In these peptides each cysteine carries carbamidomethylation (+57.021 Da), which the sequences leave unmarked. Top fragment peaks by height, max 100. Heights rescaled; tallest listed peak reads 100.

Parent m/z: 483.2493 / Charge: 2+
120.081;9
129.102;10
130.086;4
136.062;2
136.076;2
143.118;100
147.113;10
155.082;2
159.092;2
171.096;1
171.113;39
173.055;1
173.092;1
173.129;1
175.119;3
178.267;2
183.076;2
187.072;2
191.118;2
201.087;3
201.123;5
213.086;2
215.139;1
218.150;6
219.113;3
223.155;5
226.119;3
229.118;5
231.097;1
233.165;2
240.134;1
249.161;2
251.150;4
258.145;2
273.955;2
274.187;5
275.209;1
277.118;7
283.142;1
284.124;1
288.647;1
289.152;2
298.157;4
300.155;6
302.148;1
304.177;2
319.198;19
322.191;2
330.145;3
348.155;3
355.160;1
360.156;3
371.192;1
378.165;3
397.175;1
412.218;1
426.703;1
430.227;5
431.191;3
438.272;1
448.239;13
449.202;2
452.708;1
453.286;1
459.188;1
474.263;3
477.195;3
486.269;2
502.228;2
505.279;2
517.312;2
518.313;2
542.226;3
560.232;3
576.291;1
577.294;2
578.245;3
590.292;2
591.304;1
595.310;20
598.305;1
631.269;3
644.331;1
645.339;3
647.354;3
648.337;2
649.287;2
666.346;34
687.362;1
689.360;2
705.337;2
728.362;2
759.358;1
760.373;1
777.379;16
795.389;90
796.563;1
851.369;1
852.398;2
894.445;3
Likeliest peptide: AVEAFETAK, confident
Chemical formula: C43H68N10O15; Theoretical neutral mass: 964.4866 Da; Error: -2.6 ppm; Bonds covered: 7 of 8; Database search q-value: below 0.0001; Taxon: Mus musculus; Stretches of unproven order: A1-V2
Peak assignments:
120.081 imm F
129.102 y1-H2O
130.086 y1-NH3
143.118 a2
147.113 y1
155.082 TA-H2O internal
171.113 b2
173.092 TA internal
183.076 EA-H2O internal
191.118 AF-CO internal
201.087 EA internal
201.123 y2-NH3
213.086 ET-H2O internal
218.150 y2
219.113 AF internal
229.118 VE internal
231.097 ET internal
277.118 FE internal
289.152 y5-H2O(2+)
298.157 y5(2+)
300.155 b3
319.198 y3
330.145 EAF-H2O internal
348.155 EAF internal
360.156 FET-H2O internal
371.192 b4
378.165 FET internal
430.227 y4-H2O
448.239 y4
449.202 AFET internal
477.195 EAFE internal
577.294 y5-H2O
595.310 y5
648.337 y6-H2O
666.346 y6
777.379 y7-H2O
795.389 y7

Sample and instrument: Biological source: Mus musculus. Experimental condition: material: liver; time: adult; extract: 80S ribosome (monosome) proteins. Proteins were subjected to digestion with trypsin. Acquired on Orbitrap Fusion Lumos with HCD.